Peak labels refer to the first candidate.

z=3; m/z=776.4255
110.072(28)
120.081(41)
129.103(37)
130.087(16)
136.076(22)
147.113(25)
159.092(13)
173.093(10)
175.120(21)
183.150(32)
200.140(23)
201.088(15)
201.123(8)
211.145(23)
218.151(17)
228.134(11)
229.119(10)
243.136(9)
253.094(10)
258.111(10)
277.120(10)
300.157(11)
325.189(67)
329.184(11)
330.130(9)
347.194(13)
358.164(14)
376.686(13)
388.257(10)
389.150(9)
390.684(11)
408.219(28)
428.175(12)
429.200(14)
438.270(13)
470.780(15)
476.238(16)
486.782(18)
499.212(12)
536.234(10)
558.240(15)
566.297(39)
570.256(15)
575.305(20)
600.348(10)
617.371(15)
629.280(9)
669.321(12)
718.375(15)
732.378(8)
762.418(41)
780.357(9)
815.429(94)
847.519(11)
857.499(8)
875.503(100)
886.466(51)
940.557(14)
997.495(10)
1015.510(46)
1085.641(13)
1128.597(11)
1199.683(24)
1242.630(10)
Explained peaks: y1 +K = 147.11, y4 +AAV = 388.26, y7 +SNE = 718.38, y8 +P = 815.43, y8(2+) = 408.22, y9 +A = 886.47, y10 +E = 1015.51, y11 +I = 1128.60, y12 +N = 1242.63, b2 +LS = 201.12, b5 +LHD = 566.30, b7 +PV = 762.42, b8 +L = 875.50, b9(2+) +P = 486.78, b10 +L = 1085.64, b11 +N = 1199.68, b11(2+) = 600.35, y1-18 = 129.10, y1-17 = 130.09, y10-18 = 997.50, b8-18 = 857.50, internal EA-28 = 173.09, internal LP-28 = 183.15, internal LN-28 = 200.14, internal EA = 201.09, internal LP = 211.15, internal LN = 228.13, internal IE = 243.14, internal HD = 253.09, internal PLN = 325.19, internal LPLN = 438.27, internal PSNEAA = 570.26, imm H = 110.07
Putative peptide: LSLHDPVLPLNIEAPSNEAAVK, probability 98%
Modifications: none | Formula: C104H171N27O33 | Explained intensity: 67% | Neutral mass: 2326.255 Da

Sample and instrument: The enzyme used for digestion was trypsin. Fragmentation used: HCD.